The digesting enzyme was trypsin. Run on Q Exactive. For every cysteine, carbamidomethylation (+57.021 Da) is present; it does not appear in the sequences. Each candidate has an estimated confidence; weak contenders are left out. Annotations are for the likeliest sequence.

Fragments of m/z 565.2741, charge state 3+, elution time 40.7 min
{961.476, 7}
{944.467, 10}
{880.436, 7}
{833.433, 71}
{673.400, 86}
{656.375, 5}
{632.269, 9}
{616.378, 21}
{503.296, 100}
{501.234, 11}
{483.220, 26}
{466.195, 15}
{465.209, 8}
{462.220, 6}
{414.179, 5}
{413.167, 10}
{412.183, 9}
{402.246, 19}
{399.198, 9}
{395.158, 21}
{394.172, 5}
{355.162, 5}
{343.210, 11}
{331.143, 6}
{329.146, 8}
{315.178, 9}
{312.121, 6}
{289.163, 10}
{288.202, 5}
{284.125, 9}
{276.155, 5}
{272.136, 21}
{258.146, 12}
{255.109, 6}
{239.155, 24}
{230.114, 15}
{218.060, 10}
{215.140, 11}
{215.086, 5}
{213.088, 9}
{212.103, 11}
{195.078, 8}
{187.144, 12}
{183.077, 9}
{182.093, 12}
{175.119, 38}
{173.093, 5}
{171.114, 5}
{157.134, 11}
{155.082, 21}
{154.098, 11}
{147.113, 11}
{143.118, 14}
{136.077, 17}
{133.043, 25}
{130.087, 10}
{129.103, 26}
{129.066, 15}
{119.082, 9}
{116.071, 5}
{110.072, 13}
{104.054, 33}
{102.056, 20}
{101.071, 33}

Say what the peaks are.
101.071 = a1, 102.056 = immonium E, 104.054 = immonium M, 133.043 = immonium C(cam), 143.118 = GI-CO internal, 155.082 = TA-H2O internal, 171.114 = GI internal, 173.093 = TA internal, 175.119 = y1, 182.093 = b2-H2O, 183.077 = b2-NH3, 187.144 = IT-CO internal, 212.103 = TQ-H2O internal, 215.140 = IT internal, 218.060 = CG internal, 230.114 = TQ internal, 272.136 = y2-NH3, 289.163 = y2, 312.121 = b3-NH3, 329.146 = b3, 331.143 = CGI internal, 402.246 = y3, 412.183 = b4-H2O, 413.167 = b4-NH3, 483.220 = b5-H2O, 501.234 = b5, 503.296 = y4, 616.378 = y5, 632.269 = b6, 656.375 = y6-NH3, 673.400 = y6, 833.433 = y7, 944.467 = y8-NH3

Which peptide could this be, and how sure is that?
QAETAMTQCGITLNR (almost certain)

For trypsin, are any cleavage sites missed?
None.

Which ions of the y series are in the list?
y1, y2, y3, y4, y5, y6 and y7.